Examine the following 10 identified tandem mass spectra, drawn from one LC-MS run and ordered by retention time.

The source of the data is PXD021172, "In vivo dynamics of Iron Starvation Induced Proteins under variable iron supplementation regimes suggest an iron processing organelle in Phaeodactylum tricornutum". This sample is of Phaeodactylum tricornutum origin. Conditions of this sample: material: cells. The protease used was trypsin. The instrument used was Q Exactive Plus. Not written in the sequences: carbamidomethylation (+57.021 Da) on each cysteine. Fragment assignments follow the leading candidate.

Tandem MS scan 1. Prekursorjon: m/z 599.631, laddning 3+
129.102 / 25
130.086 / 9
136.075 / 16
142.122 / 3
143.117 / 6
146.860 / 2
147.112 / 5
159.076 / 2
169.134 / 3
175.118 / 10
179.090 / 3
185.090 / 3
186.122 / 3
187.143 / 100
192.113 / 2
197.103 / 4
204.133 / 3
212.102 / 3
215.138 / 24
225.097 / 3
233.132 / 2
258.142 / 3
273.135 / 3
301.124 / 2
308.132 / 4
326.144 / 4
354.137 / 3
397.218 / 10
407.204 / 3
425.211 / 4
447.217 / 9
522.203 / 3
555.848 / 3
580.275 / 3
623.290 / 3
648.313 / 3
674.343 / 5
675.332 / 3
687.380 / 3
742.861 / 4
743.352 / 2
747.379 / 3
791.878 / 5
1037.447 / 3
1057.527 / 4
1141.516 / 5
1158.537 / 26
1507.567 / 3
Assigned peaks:
m/z 147.112: y1 +K
m/z 447.217: y4 +NGE
m/z 674.343: y7 +GAV
m/z 1158.537: y12
m/z 791.878: y16++
m/z 215.138: b2 +TL
m/z 129.102: y1-H2O
m/z 130.086: y1-NH3
m/z 258.142: y2-H2O
m/z 1141.516: y12-NH3
m/z 187.143: a2
m/z 159.076: int. SA
m/z 185.090: int. PS
m/z 197.103: int. SH-CO
m/z 225.097: int. SH
m/z 308.132: int. TSH-H2O
m/z 326.144: int. TSH
m/z 425.211: int. VTSH
Peptide matches: {"TLVTSHPSANDGAVNGEK": 0.90}
Residues the ladder does not order: T1-L2, V3-H6, P7-D11, G12-V14, N15-E17

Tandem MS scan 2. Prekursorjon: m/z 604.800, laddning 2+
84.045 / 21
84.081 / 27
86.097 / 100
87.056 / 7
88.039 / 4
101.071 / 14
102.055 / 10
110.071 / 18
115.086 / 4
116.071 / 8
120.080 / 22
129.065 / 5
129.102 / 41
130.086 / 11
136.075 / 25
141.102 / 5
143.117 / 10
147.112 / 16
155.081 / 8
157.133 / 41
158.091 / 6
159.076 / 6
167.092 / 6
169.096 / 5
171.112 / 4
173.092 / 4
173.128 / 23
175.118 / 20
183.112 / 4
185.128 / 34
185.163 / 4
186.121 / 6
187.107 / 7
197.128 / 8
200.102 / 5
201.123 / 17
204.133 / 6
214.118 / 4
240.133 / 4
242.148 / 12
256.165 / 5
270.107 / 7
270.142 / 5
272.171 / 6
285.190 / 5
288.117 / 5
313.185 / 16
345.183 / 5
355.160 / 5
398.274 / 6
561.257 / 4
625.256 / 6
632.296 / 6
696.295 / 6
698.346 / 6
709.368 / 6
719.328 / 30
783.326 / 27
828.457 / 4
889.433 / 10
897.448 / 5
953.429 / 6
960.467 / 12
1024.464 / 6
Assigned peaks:
m/z 175.118: y1 +R
m/z 625.256: y5
m/z 696.295: y6 +A
m/z 783.326: y7 +S
m/z 953.429: y9 +GI
m/z 1024.464: y10 +A
m/z 185.128: b2 +AL
m/z 256.165: b3 +A
m/z 313.185: b4 +G
m/z 158.091: y1-NH3
m/z 561.257: y5-CH4SO
m/z 632.296: y6-CH4SO
m/z 719.328: y7-CH4SO
m/z 889.433: y9-CH4SO
m/z 960.467: y10-CH4SO
m/z 157.133: a2
m/z 285.190: a4
m/z 242.148: int. LAG
m/z 270.107: int. ATD-H2O
m/z 288.117: int. ATD
m/z 86.097: immonium L/I
m/z 88.039: immonium D
Peptide matches: {"ALAGISATDM(+15.99)SR": 0.99}
Residues the ladder does not order: A1-L2, T8-S11

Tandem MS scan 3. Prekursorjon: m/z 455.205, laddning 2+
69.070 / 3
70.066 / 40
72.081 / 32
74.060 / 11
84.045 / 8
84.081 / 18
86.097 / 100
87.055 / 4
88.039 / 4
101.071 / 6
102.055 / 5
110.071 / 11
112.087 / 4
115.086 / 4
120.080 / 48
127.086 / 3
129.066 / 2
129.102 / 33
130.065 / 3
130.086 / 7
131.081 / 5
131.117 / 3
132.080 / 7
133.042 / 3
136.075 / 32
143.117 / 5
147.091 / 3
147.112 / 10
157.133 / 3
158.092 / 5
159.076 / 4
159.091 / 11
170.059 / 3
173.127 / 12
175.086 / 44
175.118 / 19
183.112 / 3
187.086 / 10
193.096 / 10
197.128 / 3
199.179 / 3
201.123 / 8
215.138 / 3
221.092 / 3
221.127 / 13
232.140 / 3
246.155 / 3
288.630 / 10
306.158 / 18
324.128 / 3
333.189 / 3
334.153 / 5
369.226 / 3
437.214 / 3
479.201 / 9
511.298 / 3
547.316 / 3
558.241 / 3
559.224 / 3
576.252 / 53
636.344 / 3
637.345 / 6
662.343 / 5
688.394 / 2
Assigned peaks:
m/z 175.118: y1 +R
m/z 232.140: y2 +G
m/z 479.201: y4 +SC
m/z 576.252: y5 +P
m/z 288.630: y5++
m/z 334.153: b2 +FW
m/z 158.092: y1-NH3
m/z 558.241: y5-H2O
m/z 559.224: y5-NH3
m/z 306.158: a2
m/z 70.066: immonium P
m/z 112.087: immonium R-NH3
m/z 120.080: immonium F
m/z 133.042: immonium C(cam)
m/z 159.091: immonium W
Peptide matches: {"FWPSCGR": 0.90}
Residues the ladder does not order: F1-W2, S4-C5

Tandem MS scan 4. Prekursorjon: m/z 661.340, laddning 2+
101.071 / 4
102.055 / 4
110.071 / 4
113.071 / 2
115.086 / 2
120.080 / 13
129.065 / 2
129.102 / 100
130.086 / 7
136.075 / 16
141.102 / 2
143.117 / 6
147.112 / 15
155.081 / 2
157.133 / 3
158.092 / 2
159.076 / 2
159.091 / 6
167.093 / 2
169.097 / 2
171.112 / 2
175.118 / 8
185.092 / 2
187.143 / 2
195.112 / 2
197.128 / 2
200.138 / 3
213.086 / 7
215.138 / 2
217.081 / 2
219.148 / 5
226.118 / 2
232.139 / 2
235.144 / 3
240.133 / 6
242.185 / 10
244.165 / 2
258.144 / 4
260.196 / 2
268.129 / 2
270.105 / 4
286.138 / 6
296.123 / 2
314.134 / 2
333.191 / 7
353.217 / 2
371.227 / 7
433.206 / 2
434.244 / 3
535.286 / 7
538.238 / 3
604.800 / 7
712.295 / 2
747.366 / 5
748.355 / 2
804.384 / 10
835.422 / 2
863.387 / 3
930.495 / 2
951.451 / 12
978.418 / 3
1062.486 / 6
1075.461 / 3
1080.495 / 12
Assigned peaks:
m/z 147.112: y1 +K
m/z 333.191: y2 +W
m/z 434.244: y3 +T
m/z 535.286: y4 +T
m/z 747.366: y6 +PD
m/z 804.384: y7 +G
m/z 951.451: y8 +F
m/z 1080.495: y9 +E
m/z 604.800: y10++ +K
m/z 242.185: b2 +IK
m/z 371.227: b3 +E
m/z 129.102: y1-H2O
m/z 130.086: y1-NH3
m/z 1062.486: y9-H2O
m/z 353.217: b3-H2O
m/z 270.105: int. GPD
m/z 296.123: int. PDT-H2O
m/z 314.134: int. PDT
m/z 102.055: immonium E
m/z 120.080: immonium F
m/z 159.091: immonium W
Peptide matches: {"IKEFGPDTTWK": 0.99}
Residues the ladder does not order: P6-D7

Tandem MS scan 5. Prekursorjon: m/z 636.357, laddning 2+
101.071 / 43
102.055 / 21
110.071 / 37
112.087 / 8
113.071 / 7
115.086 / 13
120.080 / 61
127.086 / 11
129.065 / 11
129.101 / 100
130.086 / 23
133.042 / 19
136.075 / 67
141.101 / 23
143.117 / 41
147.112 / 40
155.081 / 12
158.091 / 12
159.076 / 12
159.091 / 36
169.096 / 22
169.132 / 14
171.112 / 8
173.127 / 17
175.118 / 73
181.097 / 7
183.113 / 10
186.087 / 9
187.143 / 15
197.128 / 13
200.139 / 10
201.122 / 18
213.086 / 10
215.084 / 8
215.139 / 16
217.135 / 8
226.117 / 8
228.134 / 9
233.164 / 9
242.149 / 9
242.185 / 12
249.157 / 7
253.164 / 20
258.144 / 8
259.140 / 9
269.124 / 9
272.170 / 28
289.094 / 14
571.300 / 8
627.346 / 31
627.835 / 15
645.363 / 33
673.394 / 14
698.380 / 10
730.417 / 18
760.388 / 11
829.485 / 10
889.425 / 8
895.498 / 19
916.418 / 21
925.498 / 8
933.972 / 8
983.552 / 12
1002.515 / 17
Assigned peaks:
m/z 175.118: y1 +R
m/z 645.363: y6
m/z 760.388: y7 +D
m/z 889.425: y8 +E
m/z 1002.515: y9 +L
m/z 627.346: b5
m/z 698.380: b6 +A
m/z 925.498: b8 +IN
m/z 158.091: y1-NH3
m/z 259.140: y2-NH3
m/z 571.300: y10-NH3++
m/z 253.164: b2-NH3
m/z 627.835: prec-NH3++
m/z 102.055: immonium E
m/z 112.087: immonium R-NH3
Peptide matches: {"LRLEDAINATR": 0.99}
Residues the ladder does not order: L1-R2, I7-N8, A9-T10

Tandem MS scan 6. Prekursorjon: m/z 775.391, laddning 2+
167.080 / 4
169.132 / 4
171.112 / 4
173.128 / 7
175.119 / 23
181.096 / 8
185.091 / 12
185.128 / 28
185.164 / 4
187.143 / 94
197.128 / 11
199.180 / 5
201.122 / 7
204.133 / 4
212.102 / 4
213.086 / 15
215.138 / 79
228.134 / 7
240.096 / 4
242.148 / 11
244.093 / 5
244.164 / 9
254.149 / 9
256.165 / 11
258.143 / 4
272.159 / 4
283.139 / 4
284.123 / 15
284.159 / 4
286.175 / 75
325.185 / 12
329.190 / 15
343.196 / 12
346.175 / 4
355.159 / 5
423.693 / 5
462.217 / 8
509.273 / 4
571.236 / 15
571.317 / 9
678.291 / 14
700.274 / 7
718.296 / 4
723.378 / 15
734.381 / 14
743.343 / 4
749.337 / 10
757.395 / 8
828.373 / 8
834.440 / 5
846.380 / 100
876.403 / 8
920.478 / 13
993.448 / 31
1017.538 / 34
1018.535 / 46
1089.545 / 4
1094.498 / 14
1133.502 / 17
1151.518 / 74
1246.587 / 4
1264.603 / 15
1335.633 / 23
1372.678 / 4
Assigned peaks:
m/z 462.217: y4
m/z 678.291: y6 +SE
m/z 846.380: y8 +PA
m/z 423.693: y8++
m/z 993.448: y9 +F
m/z 1094.498: y10 +T
m/z 1151.518: y11 +G
m/z 1264.603: y12 +L
m/z 1335.633: y13 +A
m/z 215.138: b2 +TI
m/z 286.175: b3 +A
m/z 258.143: y2-H2O
m/z 828.373: y8-H2O
m/z 1133.502: y11-H2O
m/z 1246.587: y12-H2O
m/z 197.128: b2-H2O
m/z 187.143: a2
m/z 171.112: int. LG
m/z 185.128: int. IA
m/z 242.148: int. ALG
m/z 254.149: int. LGT-H2O
m/z 272.159: int. LGT
m/z 343.196: int. ALGT
m/z 346.175: int. TFP
m/z 571.236: int. PASEAD
Peptide matches: {"TIALGTFPASEADEK": 0.99}
Residues the ladder does not order: T1-I2, P8-A9, S10-E11, A12-K15

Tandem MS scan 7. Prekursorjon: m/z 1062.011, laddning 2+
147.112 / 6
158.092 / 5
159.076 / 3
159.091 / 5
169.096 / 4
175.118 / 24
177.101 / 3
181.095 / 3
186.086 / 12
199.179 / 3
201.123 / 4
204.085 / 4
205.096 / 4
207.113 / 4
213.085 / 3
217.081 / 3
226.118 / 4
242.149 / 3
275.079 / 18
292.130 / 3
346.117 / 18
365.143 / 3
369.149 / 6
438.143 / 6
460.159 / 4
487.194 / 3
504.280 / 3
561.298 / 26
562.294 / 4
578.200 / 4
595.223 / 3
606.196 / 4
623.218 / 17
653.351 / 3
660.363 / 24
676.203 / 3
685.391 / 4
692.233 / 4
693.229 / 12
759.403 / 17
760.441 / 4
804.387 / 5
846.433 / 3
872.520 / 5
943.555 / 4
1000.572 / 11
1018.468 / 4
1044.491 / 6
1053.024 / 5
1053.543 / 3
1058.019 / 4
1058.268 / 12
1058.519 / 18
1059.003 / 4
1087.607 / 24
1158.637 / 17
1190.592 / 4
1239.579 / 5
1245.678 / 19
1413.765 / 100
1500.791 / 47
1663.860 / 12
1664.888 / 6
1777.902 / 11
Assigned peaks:
m/z 175.118: y1 +R
m/z 504.280: y4 +SIE
m/z 561.298: y5 +G
m/z 660.363: y6 +V
m/z 872.520: y8 +LV
m/z 943.555: y9 +A
m/z 1000.572: y10 +G
m/z 1087.607: y11 +S
m/z 1158.637: y12 +A
m/z 1245.678: y13 +S
m/z 1413.765: y15 +PA
m/z 1500.791: y16 +S
m/z 1663.860: y17 +Y
m/z 1777.902: y18 +N
m/z 186.086: b2 +NA
m/z 346.117: b3 +C
m/z 460.159: b4 +N
m/z 623.218: b5 +Y
m/z 606.196: b5-NH3
m/z 693.229: b6-NH3
m/z 158.092: a2
m/z 595.223: a5
m/z 159.076: int. AS
m/z 169.096: int. PA
m/z 201.123: int. SI
m/z 242.149: int. GAL
m/z 275.079: int. CN
m/z 365.143: int. NYS
m/z 438.143: int. CNY
Peptide matches: {"NACNYSPASASGALVVGSIER": 0.99}
Residues the ladder does not order: N1-A2, P7-A8, L14-V15, S18-E20

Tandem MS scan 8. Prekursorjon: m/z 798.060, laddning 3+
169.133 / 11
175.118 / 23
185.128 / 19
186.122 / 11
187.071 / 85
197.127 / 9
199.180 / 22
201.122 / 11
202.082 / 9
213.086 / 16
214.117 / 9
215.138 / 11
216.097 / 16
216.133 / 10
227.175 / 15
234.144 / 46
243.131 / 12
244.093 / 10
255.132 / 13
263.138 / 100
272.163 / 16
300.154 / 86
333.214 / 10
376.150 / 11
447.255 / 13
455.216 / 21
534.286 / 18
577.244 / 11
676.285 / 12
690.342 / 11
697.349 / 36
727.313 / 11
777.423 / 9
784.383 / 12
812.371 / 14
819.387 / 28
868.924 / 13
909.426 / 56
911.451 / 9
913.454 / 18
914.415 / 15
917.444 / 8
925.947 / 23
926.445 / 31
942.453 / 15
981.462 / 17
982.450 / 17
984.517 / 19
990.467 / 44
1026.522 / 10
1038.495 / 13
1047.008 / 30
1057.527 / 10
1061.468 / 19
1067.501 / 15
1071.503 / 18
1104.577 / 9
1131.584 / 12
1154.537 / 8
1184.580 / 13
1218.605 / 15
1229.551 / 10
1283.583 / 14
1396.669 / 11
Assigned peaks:
m/z 234.144: y2 +SK
m/z 333.214: y3 +V
m/z 447.255: y4 +N
m/z 534.286: y5 +S
m/z 697.349: y6 +Y
m/z 812.371: y7 +D
m/z 909.426: y8 +P
m/z 455.216: y8++
m/z 1067.501: y10 +GT
m/z 819.387: y15++
m/z 868.924: y16++ +V
m/z 925.947: y17++ +N
m/z 990.467: y18++ +E
m/z 1047.008: y19++ +L
m/z 187.071: b2 +DA
m/z 300.154: b3 +L
m/z 216.133: y2-H2O
m/z 981.462: y18-H2O++
m/z 1038.495: y19-NH3++
m/z 1071.503: b20-NH3++
m/z 272.163: a3
m/z 185.128: int. AL
m/z 186.122: int. NV-CO
m/z 199.180: int. LL-CO
m/z 202.082: int. SN
m/z 213.086: int. PD
m/z 214.117: int. NV
m/z 215.138: int. LE-CO
m/z 216.097: int. EN-CO
m/z 227.175: int. LL
m/z 243.131: int. LE
m/z 244.093: int. EN
m/z 376.150: int. PDY
m/z 926.445: y17++ iso1
Peptide matches: {"DALLENVAIRDDGTPDYSNVSK": 0.99}
Residues the ladder does not order: D1-A2, A8-D12, G13-T14, S21-K22

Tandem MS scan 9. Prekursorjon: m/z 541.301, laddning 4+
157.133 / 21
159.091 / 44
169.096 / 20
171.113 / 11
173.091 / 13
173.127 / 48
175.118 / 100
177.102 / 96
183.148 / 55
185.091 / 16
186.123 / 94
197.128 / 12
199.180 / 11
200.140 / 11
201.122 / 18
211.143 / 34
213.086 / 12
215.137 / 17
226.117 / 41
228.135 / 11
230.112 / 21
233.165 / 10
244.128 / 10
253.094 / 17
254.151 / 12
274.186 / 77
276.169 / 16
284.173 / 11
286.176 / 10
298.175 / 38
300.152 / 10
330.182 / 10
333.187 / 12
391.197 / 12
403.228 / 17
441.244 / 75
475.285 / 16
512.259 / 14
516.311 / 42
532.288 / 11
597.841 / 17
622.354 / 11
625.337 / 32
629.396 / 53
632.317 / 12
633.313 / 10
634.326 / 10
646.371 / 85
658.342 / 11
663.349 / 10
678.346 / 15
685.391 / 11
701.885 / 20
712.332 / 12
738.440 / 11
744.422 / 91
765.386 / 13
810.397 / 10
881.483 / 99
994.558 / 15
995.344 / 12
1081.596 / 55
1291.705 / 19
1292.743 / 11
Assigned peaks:
m/z 175.118: y1 +R
m/z 274.186: y2 +V
m/z 403.228: y3 +E
m/z 516.311: y4 +L
m/z 629.396: y5 +I
m/z 744.422: y6 +D
m/z 881.483: y7 +H
m/z 441.244: y7++
m/z 994.558: y8 +L
m/z 597.841: y10++ +LS
m/z 646.371: y11++ +P
m/z 1081.596: b10
m/z 663.349: b18+++
m/z 701.885: y12-H2O++
m/z 532.288: b10-H2O++
m/z 186.123: a2
m/z 173.091: int. TA
m/z 173.127: int. LS-CO
m/z 183.148: int. PL-CO
m/z 201.122: int. LS
m/z 211.143: int. PL
m/z 244.128: int. DK
m/z 253.094: int. HD
m/z 286.176: int. TAL
m/z 298.175: int. PLS
Peptide matches: {"NVDKTALEPLSLHDILEVR": 0.99}
Residues the ladder does not order: N1-E8

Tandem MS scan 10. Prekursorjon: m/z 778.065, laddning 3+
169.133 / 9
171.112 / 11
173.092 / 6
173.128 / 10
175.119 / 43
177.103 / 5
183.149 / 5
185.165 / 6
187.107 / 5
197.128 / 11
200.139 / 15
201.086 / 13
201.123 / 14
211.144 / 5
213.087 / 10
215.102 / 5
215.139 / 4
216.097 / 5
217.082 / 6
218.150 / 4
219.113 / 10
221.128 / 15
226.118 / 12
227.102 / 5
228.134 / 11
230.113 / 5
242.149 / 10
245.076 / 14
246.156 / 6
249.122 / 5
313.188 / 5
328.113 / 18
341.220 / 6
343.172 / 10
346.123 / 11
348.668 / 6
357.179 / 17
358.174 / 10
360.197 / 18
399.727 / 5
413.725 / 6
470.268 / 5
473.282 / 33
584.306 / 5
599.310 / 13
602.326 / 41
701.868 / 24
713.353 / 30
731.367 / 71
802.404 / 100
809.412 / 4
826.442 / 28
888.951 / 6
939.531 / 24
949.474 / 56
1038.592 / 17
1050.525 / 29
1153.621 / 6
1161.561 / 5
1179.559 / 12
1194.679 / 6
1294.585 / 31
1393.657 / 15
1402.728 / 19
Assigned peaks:
m/z 175.119: y1 +R
m/z 246.156: y2 +A
m/z 360.197: y3 +N
m/z 473.282: y4 +I
m/z 602.326: y5 +E
m/z 731.367: y6 +E
m/z 802.404: y7 +A
m/z 949.474: y8 +F
m/z 1050.525: y9 +T
m/z 1179.559: y10 +E
m/z 1294.585: y11 +D
m/z 1393.657: y12 +V
m/z 358.174: b3 +NKD
m/z 599.310: b5 +LQ
m/z 713.353: b6 +N
m/z 357.179: b6++
m/z 826.442: b7 +L
m/z 413.725: b7++
m/z 939.531: b8 +L
m/z 470.268: b8++
m/z 1038.592: b9 +V
m/z 1153.621: b10 +D
m/z 343.172: y3-NH3
m/z 584.306: y5-H2O
m/z 1161.561: y10-H2O
m/z 226.118: b2-NH3
m/z 348.668: b6-NH3++
m/z 809.412: b7-NH3
m/z 173.092: int. AE-CO
m/z 187.107: int. VD-CO
m/z 200.139: int. NL-CO
m/z 201.086: int. AE
m/z 215.102: int. VD
m/z 217.082: int. DE-CO
m/z 219.113: int. FA
m/z 221.128: int. TF-CO
m/z 228.134: int. NL
m/z 242.149: int. LQ
m/z 245.076: int. DE
m/z 249.122: int. TF
m/z 328.113: int. DET-H2O
m/z 341.220: int. NLL
m/z 346.123: int. DET
Peptide matches: {"NKDLQNLLVDETFAEEINAR": 0.99}
Residues the ladder does not order: N1-D3, L4-Q5